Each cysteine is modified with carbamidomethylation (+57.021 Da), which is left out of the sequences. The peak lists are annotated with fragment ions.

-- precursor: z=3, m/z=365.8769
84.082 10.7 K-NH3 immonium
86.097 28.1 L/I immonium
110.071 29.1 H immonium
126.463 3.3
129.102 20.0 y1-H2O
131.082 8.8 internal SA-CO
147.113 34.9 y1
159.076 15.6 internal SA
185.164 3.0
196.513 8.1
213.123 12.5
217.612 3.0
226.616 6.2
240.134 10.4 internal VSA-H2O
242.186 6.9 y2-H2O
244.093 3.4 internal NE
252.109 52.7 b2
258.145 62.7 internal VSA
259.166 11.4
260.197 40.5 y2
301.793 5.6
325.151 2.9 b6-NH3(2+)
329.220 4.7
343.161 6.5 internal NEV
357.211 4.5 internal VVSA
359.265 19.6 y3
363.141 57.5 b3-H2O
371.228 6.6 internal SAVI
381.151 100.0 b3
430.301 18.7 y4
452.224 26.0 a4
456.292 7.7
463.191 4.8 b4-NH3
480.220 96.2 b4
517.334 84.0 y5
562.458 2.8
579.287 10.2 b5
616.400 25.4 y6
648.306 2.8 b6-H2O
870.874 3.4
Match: HNEVVSAVIK 99%
Modified residues: none | Monoisotopic mass: 1094.6084 Da | Precursor mass error: +0.4 ppm | Explained intensity: 92% | Backbone bonds with an ion: 8 of 9 | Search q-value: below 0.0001

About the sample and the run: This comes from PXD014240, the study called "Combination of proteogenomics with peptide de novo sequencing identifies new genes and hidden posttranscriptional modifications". The biological material was derived from Sordaria macrospora. Sample conditions: strain: R19027 (wild type); genotype: wild type; genome: PRJNA391581; material: mycelium; time: 7 days; medium: BMM liquid medium; method: trypsin digestion, pH 8. Enzyme: trypsin.